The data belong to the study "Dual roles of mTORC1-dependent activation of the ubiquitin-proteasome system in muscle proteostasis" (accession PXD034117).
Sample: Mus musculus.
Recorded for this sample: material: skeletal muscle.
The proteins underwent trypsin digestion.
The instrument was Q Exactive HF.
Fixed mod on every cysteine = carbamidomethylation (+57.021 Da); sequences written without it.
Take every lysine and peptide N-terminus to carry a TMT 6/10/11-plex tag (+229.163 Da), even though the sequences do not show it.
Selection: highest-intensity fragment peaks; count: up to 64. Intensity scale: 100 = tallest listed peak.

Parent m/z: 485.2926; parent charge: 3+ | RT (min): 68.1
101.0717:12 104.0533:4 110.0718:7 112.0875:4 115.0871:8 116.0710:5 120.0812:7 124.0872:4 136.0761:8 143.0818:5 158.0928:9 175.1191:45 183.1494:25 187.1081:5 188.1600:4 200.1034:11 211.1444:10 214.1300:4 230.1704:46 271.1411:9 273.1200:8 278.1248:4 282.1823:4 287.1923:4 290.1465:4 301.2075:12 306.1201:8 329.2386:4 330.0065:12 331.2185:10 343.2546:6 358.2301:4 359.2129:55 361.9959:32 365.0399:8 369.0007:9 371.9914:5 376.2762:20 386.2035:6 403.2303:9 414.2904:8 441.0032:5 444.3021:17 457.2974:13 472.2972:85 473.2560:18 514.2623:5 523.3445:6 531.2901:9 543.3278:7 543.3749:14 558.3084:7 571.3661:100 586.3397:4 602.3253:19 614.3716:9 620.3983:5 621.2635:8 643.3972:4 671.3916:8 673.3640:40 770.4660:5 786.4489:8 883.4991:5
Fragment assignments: 175.1191 (y1 +R) | 290.1465 (y2 +D) | 403.2303 (y3 +L) | 531.2901 (y4 +Q) | 602.3253 (y5 +A) | 673.3640 (y6 +A) | 786.4489 (y7 +I) | 883.4991 (y8 +P) | 359.2129 (b1 +E) | 472.2972 (b2 +L) | 571.3661 (b3 +V) | 158.0928 (y1-NH3) | 273.1200 (y2-NH3) | 386.2035 (y3-NH3) | 514.2623 (y4-NH3) | 331.2185 (a1) | 444.3021 (a2) | 543.3749 (a3) | 115.0871 (int(AA-CO)) | 143.0818 (int(AA)) | 183.1494 (int(PI-CO)) | 200.1034 (int(AQ)) | 211.1444 (int(PI)) | 271.1411 (int(AAQ)) | 282.1823 (int(PIA)) | 101.0717 (immonium Q) | 112.0875 (immonium R-NH3) | 230.1704 (intact tag)
Assignment: ELVPIAAQLDR 0.99
Mods: only the fixed ones
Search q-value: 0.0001
Taxon: Mus musculus
Stretches of unproven order: none